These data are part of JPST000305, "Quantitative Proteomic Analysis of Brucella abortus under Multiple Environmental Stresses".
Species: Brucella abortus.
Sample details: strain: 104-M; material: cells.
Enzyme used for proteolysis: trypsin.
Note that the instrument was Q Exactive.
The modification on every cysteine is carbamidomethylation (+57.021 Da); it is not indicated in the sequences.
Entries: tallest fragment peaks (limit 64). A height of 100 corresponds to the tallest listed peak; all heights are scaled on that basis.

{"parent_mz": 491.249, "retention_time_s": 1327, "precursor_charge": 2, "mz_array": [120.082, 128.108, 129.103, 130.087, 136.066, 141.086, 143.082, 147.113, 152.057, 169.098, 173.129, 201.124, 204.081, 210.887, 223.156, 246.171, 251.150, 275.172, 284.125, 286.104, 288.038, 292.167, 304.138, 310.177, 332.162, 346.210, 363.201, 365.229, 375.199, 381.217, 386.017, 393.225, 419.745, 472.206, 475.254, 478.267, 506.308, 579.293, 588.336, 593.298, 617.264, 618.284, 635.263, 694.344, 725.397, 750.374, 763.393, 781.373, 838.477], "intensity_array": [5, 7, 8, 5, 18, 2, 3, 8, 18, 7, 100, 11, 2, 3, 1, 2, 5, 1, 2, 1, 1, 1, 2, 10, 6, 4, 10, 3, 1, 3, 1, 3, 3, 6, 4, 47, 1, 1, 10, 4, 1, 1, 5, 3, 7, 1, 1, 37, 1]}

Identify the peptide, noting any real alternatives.
SISTDPAYK
Confidence in the match: 0.99
Alternative assignments: n/a

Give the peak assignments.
[(173.13, "a2"), (478.27, "y4"), (781.37, "y7"), (201.12, "b2"), (310.18, "y2"), (363.20, "y3-H2O"), (147.11, "y1"), (129.10, "y1-H2O"), (169.10, "int PA"), (332.16, "int PAY"), (130.09, "y1-NH3"), (593.30, "y5"), (694.34, "y6"), (381.22, "y3"), (284.13, "int DPA"), (292.17, "y2-H2O")]
Probable co-eluting peptide: AALHLEAGAK, 2+, precursor 490.78. Ions: b2 143.08, y3 275.17, y4 346.21, b4 393.23, y5 475.25, b5 506.31, y6 588.34, y7 725.40, y8 838.48